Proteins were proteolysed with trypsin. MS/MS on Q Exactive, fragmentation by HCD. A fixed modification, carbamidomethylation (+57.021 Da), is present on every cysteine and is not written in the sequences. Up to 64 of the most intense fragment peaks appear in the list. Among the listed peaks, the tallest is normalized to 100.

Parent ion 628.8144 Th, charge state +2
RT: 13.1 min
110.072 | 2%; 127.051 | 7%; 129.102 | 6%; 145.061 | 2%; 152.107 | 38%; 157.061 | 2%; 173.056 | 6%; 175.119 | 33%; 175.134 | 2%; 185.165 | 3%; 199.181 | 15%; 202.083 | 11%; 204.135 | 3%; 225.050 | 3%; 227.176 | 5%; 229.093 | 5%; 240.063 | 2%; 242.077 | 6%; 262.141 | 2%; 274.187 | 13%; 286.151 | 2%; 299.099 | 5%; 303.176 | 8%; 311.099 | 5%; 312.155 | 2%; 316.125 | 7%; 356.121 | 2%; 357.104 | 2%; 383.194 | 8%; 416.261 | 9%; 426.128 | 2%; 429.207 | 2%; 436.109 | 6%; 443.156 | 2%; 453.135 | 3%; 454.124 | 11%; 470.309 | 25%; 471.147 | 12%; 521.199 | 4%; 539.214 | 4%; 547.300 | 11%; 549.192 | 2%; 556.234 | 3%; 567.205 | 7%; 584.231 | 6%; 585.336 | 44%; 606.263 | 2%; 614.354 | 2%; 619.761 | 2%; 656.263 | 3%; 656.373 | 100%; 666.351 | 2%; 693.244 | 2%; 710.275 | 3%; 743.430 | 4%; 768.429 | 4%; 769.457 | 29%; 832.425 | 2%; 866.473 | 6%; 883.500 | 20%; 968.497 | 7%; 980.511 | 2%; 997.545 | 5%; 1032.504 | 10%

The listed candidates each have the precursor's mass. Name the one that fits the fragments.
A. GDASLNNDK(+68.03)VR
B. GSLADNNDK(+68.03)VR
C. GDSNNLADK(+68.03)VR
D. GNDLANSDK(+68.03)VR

Candidate C, GDSNNLADK(+68.03)VR. Matches (b and y ions) = 5 for A, 5 for B, 9 for C and 4 for D.

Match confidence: 99%
Ion assignments:
| m/z | ion |
|---|---|
| 656.373 | y5 |
| 585.336 | y4 |
| 175.119 | y1 |
| 769.457 | y6 |
| 470.309 | y3 |
| 883.500 | y7 |
| 274.187 | y2 |
| 471.147 | b5-NH3 |
| 202.083 | SN internal |
| 383.194 | ADK(+68.03) internal |
| 316.125 | SNN internal |
| 242.077 | b3-H2O |
| 173.056 | b2 |
| 866.473 | y7-NH3 |
| 584.231 | b6-NH3 |
| 229.093 | NN internal |
| 997.545 | y8 |
| 312.155 | DK(+68.03) internal |
| 145.061 | a2 |
| 356.121 | b4-H2O |
| 357.104 | b4-NH3 |
| 429.207 | SNNL internal |
| 980.511 | y8-NH3 |